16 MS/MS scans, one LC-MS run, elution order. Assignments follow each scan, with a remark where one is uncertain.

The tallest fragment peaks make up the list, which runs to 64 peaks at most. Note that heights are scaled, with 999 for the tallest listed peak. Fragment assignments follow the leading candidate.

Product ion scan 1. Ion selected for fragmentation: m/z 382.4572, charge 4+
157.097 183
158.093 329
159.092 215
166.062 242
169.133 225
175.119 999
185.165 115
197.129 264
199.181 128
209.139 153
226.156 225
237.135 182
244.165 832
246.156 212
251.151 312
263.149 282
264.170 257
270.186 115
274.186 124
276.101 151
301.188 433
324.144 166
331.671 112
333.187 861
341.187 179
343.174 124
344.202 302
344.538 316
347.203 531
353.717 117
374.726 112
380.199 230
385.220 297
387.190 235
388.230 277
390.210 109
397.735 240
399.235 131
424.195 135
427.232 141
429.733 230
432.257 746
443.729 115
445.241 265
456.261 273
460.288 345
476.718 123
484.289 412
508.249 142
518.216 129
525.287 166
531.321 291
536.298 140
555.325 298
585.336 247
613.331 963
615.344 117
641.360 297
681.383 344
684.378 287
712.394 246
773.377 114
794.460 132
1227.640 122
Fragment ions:
244.165  y2 +PK
445.241  y4 +NS
641.360  y6 +PV
157.097  b2 +VG
508.249  b5 +VN(deam)H
387.190  b7 2+ +HQ
443.729  b8 2+ +I
226.156  y2-H2O
427.232  y4-H2O
Call: VGVN(deam)HHQIPVNSPK (75%)

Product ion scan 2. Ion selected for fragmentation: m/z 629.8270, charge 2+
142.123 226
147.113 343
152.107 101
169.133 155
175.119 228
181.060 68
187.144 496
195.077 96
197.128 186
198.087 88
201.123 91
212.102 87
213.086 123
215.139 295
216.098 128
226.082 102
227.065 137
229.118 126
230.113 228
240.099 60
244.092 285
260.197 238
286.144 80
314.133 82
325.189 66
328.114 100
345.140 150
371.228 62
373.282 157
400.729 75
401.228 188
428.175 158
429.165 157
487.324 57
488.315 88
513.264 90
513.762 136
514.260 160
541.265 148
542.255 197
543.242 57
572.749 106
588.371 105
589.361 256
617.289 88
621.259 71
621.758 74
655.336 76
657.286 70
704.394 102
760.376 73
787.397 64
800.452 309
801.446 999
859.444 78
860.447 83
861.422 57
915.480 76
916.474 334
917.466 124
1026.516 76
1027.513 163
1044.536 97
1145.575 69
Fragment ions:
147.113  y1 +K
260.197  y2 +I
373.282  y3 +I
488.315  y4 +N(deam)
589.361  y5 +T
704.394  y6 +D
801.446  y7 +P
401.228  y7 2+
916.474  y8 +D
1044.536  y9 +Q
1145.575  y10 +T
215.139  b2 +LT
1026.516  y9-H2O
1027.513  y9-NH3
513.762  y9-H2O 2+
514.260  y9-NH3 2+
197.128  b2-H2O
325.189  b3-H2O
187.144  a2
429.165  internal DPDT
542.255  internal PDTN(deam)I
655.336  internal PDTN(deam)II
Call: LTQDPDTN(deam)IIK (98%)
Bond coverage: 10 of 10 | Protein's organism: Cupriavidus metallidurans

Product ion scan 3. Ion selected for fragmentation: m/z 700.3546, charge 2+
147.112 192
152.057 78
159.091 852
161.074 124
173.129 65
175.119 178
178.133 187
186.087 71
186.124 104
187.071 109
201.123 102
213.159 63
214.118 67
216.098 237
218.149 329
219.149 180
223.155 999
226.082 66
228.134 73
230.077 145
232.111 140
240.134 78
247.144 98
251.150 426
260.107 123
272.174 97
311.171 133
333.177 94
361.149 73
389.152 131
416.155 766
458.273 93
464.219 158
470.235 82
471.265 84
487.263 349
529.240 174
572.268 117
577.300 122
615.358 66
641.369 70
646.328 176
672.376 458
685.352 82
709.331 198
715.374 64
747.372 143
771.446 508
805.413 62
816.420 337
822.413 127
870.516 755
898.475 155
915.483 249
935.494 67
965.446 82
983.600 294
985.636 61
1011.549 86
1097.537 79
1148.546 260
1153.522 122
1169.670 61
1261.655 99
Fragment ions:
147.112  y1 +K
218.149  y2 +A
333.177  y3 +D
464.219  y4 +M
577.300  y5 +L
1148.546  y10
1261.655  y11 +I
251.150  b2 +HI
709.331  b6
822.413  b7 +L
935.494  b8 +L
201.123  y2-NH3
672.376  y6-H2O
223.155  a2
Call: HISEQNLLMDAK selected as M+1 (99%)
Bond coverage: 8 of 11 | Protein's organism: Cupriavidus metallidurans

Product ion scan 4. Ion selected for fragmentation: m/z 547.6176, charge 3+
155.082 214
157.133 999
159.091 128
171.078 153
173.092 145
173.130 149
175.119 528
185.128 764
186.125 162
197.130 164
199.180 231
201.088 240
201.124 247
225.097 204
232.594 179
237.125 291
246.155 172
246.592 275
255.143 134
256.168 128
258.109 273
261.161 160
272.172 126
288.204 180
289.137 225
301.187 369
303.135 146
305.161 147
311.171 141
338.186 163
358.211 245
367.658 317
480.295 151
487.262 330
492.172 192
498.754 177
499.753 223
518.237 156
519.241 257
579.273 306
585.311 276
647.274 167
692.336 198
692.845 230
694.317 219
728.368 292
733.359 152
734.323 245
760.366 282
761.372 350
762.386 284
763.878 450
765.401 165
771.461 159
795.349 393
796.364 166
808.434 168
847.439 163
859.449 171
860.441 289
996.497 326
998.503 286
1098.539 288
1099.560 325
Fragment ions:
301.187  y3 +PGK
358.211  y4 +G
518.237  y5 +C(cam)
647.274  y6 +E
760.366  y7 +I
859.449  y8 +V
996.497  y9 +H
498.754  y9 2+
185.128  b2 +IA
256.168  b3 +A
186.125  y2-H2O
157.133  a2
258.109  internal AEG
338.186  internal VTH
519.241  y5 isotope
761.372  y7 isotope
Call: IAAEGVTHVIEC(cam)GPGK selected as M+3 (99%)
Bond coverage: 9 of 15 | Protein's organism: Cupriavidus metallidurans

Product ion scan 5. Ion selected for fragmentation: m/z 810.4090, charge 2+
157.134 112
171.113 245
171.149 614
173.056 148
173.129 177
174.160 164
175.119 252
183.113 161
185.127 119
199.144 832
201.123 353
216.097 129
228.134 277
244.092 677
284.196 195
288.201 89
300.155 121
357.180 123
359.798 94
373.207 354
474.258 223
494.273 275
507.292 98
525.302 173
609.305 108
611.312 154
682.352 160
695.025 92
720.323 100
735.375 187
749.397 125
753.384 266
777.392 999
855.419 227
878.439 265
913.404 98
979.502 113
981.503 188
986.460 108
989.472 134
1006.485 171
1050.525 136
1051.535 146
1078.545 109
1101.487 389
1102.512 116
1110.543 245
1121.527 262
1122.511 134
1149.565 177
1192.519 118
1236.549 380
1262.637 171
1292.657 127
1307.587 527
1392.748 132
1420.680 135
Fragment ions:
175.119  y1 +R
494.273  y4 +TAF
609.305  y5 +D
777.392  y7 +PA
878.439  y8 +T
1006.485  y9 +Q
1121.527  y10 +D
1236.549  y11 +D
1307.587  y12 +A
1420.680  y13 +I
199.144  b2 +VV
989.472  y9-NH3
171.149  a2
284.196  internal VIA
300.155  internal IAD
Call: VVIADDQTPADTAFR selected as M+1 (99%)
Bond coverage: 10 of 14 | Protein's organism: Cupriavidus metallidurans

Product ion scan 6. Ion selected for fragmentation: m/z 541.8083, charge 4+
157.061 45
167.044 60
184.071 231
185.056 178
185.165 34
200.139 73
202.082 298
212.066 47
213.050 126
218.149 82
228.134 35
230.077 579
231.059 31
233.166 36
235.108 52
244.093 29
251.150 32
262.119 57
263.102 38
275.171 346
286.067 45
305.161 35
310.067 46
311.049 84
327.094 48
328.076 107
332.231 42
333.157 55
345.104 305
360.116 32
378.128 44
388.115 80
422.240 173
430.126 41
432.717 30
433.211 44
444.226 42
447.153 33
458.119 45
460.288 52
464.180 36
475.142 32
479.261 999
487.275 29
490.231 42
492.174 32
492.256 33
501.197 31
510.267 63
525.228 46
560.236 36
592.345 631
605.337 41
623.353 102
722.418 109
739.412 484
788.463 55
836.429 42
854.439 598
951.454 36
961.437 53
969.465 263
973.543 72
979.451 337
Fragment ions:
332.231  y2 +K(cam)K
460.288  y4 +GA
788.463  y8
973.543  y11 +GGA
487.275  y11 2+
251.150  b2 +HL
510.267  b5 +GTT
623.353  b6 +I
722.418  b7 +V
492.256  b5-H2O
605.337  b6-H2O
Call: HLGTTIVIENLGGAGGTIGAK(cam)K (35%)

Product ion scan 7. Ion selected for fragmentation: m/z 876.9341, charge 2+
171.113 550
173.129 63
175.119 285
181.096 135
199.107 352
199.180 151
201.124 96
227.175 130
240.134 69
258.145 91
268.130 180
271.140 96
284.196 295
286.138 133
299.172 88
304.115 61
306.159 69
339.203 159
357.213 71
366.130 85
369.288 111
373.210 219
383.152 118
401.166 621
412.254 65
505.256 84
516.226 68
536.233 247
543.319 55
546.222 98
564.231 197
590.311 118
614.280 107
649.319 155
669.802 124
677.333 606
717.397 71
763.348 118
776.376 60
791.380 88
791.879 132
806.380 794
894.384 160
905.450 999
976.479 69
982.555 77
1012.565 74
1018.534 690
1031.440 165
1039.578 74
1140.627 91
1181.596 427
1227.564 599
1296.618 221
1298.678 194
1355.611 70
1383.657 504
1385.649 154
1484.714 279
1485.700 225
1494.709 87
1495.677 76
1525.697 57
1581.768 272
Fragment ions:
175.119  y1 +R
306.159  y2 +M
590.311  y5 +ANV
677.333  y6 +S
806.380  y7 +E
905.450  y8 +V
1018.534  y9 +L
1181.596  y10 +Y
1296.618  y11 +D
1383.657  y12 +S
1484.714  y13 +T
1581.768  y14 +P
791.380  y14 2+
171.113  b2 +AV
181.096  internal PT-H2O
199.107  internal PT
268.130  internal PTS-H2O
286.138  internal PTS
304.115  internal TSD
366.130  internal SDY
401.166  internal PTSD
564.231  internal PTSDY
791.879  y14 2+ isotope
Call: AVPTSDYLVESANVMR selected as M+1 (99%)
Bond coverage: 12 of 15 | Protein's organism: Cupriavidus metallidurans

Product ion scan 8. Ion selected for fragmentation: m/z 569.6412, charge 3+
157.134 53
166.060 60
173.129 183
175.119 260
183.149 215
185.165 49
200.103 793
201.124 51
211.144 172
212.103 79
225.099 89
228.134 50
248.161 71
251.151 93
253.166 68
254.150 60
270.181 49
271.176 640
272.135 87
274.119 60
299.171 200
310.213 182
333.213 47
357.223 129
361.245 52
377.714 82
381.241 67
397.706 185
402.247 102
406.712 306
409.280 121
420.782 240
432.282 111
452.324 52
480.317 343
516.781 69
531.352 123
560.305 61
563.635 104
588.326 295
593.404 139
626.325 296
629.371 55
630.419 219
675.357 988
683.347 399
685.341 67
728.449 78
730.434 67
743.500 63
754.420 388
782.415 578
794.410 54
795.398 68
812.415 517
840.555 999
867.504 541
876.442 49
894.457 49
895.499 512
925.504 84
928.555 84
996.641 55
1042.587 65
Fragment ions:
175.119  y1 +R
402.247  y3 +LN
588.326  y4 +W
675.357  y5 +S
812.415  y6 +H
406.712  y6 2+
925.504  y7 +I
201.124  b2 +SL
357.223  b3 +R
626.325  b6 +PGD
683.347  b7 +G
782.415  b8 +V
895.499  b9 +I
516.781  b10 2+ +H
560.305  b11 2+ +S
272.135  y2-NH3
794.410  y6-H2O
397.706  y6-H2O 2+
173.129  a2
754.420  a8
867.504  a9
563.635  precursor-H2O 3+
225.099  internal HS
228.134  internal LN
251.151  internal IH
270.181  internal GVI
274.119  internal SW
Call: SLRPGDGVIHSWLNR (99%)
Bond coverage: 10 of 14 | Protein's organism: Cupriavidus metallidurans | Specificity: one end was not made by the enzyme

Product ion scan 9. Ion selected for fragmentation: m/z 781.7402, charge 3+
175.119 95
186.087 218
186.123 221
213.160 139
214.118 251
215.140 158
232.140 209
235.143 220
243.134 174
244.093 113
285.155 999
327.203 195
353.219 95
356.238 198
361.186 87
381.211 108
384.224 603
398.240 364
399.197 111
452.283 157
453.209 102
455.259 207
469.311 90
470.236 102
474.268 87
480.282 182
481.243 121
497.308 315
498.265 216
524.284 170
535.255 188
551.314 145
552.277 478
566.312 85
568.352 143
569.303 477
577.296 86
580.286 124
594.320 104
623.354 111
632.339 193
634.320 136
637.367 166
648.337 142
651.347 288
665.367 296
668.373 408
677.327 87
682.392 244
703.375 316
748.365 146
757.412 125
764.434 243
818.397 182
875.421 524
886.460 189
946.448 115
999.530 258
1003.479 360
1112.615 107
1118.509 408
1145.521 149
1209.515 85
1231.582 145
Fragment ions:
175.119  y1 +R
232.140  y2 +G
361.186  y3 +E
474.268  y4 +I
632.339  y6 +SA
703.375  y7 +A
818.397  y8 +D
875.421  y9 +G
946.448  y10 +A
1003.479  y11 +G
1118.509  y12 +D
1231.582  y13 +I
243.134  b2 +IE
886.460  b8
999.530  b9 +I
1112.615  b10 +I
215.140  a2
186.087  internal GAG
244.093  internal DGA
Call: IEIGKEN(deam)TIIIDGAGDASAIEGR (90%)
Bond coverage: 15 of 22 | Protein's organism: Cupriavidus metallidurans

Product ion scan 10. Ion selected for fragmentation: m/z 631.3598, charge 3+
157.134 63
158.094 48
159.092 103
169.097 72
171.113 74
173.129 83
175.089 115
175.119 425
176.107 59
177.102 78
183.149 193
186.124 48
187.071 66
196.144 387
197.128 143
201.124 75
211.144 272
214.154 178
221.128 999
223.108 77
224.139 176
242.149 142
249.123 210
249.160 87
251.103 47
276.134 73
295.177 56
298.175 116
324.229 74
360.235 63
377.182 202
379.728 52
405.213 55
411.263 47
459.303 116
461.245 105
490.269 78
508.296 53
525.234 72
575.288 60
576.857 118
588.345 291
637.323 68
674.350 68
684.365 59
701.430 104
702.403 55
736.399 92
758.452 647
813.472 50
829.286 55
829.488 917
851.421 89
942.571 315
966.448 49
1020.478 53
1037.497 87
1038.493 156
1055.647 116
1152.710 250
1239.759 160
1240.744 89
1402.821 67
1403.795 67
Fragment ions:
175.119  y1 +R
360.235  y2 +K(cam)
459.303  y3 +V
588.345  y4 +E
701.430  y5 +I
758.452  y6 +G
379.728  y6 2+
829.488  y7 +A
942.571  y8 +I
1055.647  y9 +L
1152.710  y10 +P
576.857  y10 2+
249.123  b2 +TF
377.182  b3 +Q
490.269  b4 +L
158.094  y1-NH3
813.472  y14-H2O 2+
221.128  a2
171.113  internal GI
183.149  internal PL-CO
211.144  internal PL
214.154  internal QL-CO
223.108  internal YS-CO
242.149  internal QL
251.103  internal YS
276.134  internal FQ
298.175  internal SPL
324.229  internal PLI
405.213  internal QLY
Call: TFQLYSPLIAGIEVK(cam)R (90%)
Bond coverage: 13 of 15 | Protein's organism: Cupriavidus metallidurans

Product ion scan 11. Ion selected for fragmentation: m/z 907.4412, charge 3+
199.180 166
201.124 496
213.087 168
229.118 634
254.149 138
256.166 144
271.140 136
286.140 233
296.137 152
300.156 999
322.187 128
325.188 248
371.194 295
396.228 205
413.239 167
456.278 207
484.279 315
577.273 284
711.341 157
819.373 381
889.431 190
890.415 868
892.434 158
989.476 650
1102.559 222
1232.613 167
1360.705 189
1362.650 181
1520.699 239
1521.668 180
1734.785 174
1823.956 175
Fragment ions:
322.187  y2 +FR
577.273  y5 +AN(-nh3)S
819.373  y7 +NQ
890.415  y8 +A
989.476  y9 +V
1102.559  y10 +I
1520.699  y13 +C(cam)EE
229.118  b2 +DL
300.156  b3 +A
413.239  b4 +L
484.279  b5 +A
201.124  a2
254.149  internal PGV
256.166  internal ALA
325.188  internal PGVA
Call: DLALAYSPGVAAAC(cam)EEIVANQAN(-nh3)SFR (35%)

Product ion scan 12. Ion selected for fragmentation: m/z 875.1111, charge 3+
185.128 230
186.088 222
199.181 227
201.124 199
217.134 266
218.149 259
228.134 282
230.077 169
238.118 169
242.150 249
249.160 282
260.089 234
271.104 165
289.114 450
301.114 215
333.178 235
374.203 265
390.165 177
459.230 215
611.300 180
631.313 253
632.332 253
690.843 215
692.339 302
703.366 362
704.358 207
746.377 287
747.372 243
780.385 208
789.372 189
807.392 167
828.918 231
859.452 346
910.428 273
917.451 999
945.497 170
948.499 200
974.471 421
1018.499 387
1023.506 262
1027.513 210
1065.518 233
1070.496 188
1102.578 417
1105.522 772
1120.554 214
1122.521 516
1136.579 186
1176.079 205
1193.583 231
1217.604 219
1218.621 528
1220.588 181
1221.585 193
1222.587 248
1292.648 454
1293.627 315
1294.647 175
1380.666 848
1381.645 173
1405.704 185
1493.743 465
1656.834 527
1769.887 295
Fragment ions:
692.339  y6
917.451  y8 +PQ
459.230  y8 2+
1018.499  y9 +T
1105.522  y10 +S
1218.621  y11 +I
780.385  b7
1065.518  b10 +N(deam)GL
1122.521  b11 +G
1221.585  b12 +V
611.300  b12 2+
1292.648  b13 +A
1405.704  b14 +I
703.366  b14 2+
631.313  b6-H2O
228.134  internal GLG
1222.587  b12 isotope
Call: SDIPHVMN(deam)GLGVAIISTPQGLMTDR (80%)

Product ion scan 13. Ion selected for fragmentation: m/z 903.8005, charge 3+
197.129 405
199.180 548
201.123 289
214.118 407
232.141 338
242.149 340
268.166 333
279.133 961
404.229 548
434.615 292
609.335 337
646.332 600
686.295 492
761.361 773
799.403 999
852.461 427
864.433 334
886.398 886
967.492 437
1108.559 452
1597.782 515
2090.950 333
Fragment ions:
232.141  y2 +GR
609.335  y5 +TLY
852.461  y7 +KD
967.492  y8 +D
1597.782  y13
799.403  y13 2+
199.180  a2
268.166  internal IGP
Call: LIGPLMQATGEPFC(cam)LLDKDTLYGR selected as M+1 (60%)

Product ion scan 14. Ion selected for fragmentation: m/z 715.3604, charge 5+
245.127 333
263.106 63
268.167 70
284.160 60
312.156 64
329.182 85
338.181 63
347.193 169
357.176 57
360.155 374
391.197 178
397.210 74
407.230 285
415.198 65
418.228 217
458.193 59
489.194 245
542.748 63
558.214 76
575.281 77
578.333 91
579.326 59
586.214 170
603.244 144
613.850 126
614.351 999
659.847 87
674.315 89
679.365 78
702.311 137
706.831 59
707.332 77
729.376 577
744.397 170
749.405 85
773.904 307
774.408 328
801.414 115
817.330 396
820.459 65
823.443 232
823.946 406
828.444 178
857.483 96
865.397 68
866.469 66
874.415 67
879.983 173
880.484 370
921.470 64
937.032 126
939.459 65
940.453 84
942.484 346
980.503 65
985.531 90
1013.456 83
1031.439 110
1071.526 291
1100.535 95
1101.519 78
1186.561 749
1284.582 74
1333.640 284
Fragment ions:
407.230  y3 +PYK
744.397  y6 +THV
857.483  y7 +I
985.531  y8 +Q
329.182  y8 3+
578.333  y10 2+ +GI
613.850  y11 2+ +A
679.365  y12 2+ +M
391.197  b3 +LNY
706.831  b14-NH3 2+
865.397  b17-NH3 2+
707.332  b14-NH3 2+ isotope
Call: LNYASSGN(deam)GSLQHVSTELLNEMAGIQITHVPYK (70%) / LNYASSGNGSLQHVSTELLN(deam)EMAGIQITHVPYK (15%)
Protein's organism: Cupriavidus metallidurans

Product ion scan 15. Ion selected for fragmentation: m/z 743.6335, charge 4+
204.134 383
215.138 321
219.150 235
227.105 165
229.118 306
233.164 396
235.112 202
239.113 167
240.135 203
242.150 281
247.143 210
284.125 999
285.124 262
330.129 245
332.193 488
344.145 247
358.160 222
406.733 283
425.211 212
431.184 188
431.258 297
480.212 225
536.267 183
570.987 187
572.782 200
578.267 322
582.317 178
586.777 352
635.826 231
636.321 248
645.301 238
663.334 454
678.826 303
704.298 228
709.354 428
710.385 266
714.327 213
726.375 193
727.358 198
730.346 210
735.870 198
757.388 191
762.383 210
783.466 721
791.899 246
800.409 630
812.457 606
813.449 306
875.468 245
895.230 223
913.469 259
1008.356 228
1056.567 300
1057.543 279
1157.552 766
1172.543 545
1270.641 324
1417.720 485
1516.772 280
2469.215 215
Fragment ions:
204.134  y2 +GK
332.193  y4 +GA
431.258  y5 +V
800.409  y8 +HTM
1157.552  y11 +DEI
1270.641  y12 +I
635.826  y12 2+
1417.720  y13 +F
709.354  y13 2+
1516.772  y14 +V
812.457  b8
406.733  b8 2+
330.129  internal N(deam)DV
344.145  internal LN(deam)D
358.160  internal IDE
Call: AVLN(deam)DVAKDEGQTIVFIDEIHTMVGAGK (70%) / AVLNDVAKDEGQ(deam)TIVFIDEIHTMVGAGK (15%) / AVLNDVAKDEGQTIVFIDEIHTMVGAGK selected as M+1 (5%)
Either deamidation, or the instrument picked a heavier isotope.
Protein's organism: Cupriavidus metallidurans

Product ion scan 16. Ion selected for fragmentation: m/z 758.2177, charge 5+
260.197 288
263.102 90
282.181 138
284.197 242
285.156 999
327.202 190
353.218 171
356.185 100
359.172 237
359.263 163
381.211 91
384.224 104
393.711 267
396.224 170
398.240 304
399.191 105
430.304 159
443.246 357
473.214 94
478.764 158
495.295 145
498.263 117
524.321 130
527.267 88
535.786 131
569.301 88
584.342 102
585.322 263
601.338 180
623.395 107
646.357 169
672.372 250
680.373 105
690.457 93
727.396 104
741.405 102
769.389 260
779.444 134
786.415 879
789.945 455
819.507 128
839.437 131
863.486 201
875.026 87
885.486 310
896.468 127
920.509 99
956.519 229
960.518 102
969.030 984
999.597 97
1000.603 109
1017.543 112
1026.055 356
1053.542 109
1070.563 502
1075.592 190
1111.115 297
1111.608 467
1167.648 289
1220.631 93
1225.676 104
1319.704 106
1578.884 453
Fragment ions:
260.197  y2 +LK
359.263  y3 +V
430.304  y4 +A
690.457  y6 +FL
819.507  y7 +E
1225.676  y10 +DYK
1578.884  y13 +PAK(cam)
789.945  y13 2+
863.486  y14 2+ +F
920.509  y15 2+ +N
969.030  y16 2+ +P
646.357  y16 3+
1026.055  y17 2+ +N
1075.592  y18 2+ +V
1111.115  y19 2+ +A
1167.648  y20 2+ +I
263.102  b2 +DF
601.338  b5 +KPI
672.372  b6 +A
786.415  b7 +N
393.711  b7 2+
885.486  b8 +V
443.246  b8 2+
956.519  b9 +A
478.764  b9 2+
1070.563  b10 +N
535.786  b10 2+
585.322  b11 2+ +V
727.396  b14 2+ +ANV
960.518  y16-NH3 2+
1017.543  y17-NH3 2+
769.389  b7-NH3
1053.542  b10-NH3
527.267  b10-NH3 2+
282.181  internal PIA
284.197  internal VIA
285.156  internal ANV
327.202  internal NVI
359.172  internal PNF
384.224  internal VANV
396.224  internal PIAN
398.240  internal IANV
473.214  internal NPNF
495.295  internal PIANV
1111.608  y19 2+ isotope
Call: DFKPIANVANVANVIAVNPNFPAK(cam)DYKEFLAVLK (50%) / DFKPIANVANVANVIAVNPNFPAKDYK(cam)EFLAVLK (20%)
Localization is not certain.

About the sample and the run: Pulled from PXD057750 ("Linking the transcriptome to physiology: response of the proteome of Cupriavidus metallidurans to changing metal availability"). Sample source (organism): Cupriavidus metallidurans CH34. Protein digestion was performed with trypsin. The fragmentation method was HCD, and the measurements were made on Orbitrap Exploris 480.